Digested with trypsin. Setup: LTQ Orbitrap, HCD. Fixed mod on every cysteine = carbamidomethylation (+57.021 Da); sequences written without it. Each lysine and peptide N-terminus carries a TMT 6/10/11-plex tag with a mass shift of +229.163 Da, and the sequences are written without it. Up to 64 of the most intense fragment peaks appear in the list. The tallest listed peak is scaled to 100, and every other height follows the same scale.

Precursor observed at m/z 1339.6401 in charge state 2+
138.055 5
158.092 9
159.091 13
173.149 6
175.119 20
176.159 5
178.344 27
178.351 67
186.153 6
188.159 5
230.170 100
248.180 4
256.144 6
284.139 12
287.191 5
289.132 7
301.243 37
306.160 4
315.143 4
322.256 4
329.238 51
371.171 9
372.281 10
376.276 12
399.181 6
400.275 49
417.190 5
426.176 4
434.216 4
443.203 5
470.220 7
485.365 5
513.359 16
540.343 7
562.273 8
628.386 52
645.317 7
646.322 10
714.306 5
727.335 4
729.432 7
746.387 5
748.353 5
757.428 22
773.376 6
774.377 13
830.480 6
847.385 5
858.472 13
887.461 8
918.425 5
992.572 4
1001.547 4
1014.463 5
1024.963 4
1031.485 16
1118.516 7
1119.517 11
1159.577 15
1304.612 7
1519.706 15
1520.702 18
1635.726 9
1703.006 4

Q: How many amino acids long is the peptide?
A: It has 20 residues.

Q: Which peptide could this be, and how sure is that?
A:
* VAIDETWDSQSVSPWWQQMR 99%

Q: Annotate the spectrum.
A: 158.092: y1-17, 159.091: immonium W, 175.119: y1, 230.170: cleaved tag, 256.144: internal-PW-28, 284.139: internal-PW, 289.132: y2-17, 301.243: a1, 306.160: y2, 315.143: internal-WQ, 329.238: b1, 371.171: internal-SPW, 372.281: a2, 400.275: b2, 417.190: y3-17, 434.216: y3, 443.203: internal-WQQ, 470.220: internal-PWW, 485.365: a3, 513.359: b3, 562.273: y4, 628.386: b4, 729.432: a5, 748.353: y5, 757.428: b5, 830.480: a6, 858.472: b6, 1014.463: y7-17, 1031.485: y7, 1118.516: y8, 1159.577: b8, 1304.612: y10, 1519.706: y12, 1520.702: y12 13C

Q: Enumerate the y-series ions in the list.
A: y1, y2, y3, y4, y5, y7, y8, y10 and y12.

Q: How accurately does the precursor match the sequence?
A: Against the calculated m/z of 1339.6472, the error is -5.3 ppm.

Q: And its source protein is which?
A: Rab3 GTPase-activating protein non-catalytic subunit (RAB3GAP2, Q9H2M9, Homo sapiens), residues 806 to 825; it is shared, with other genes numbering 1.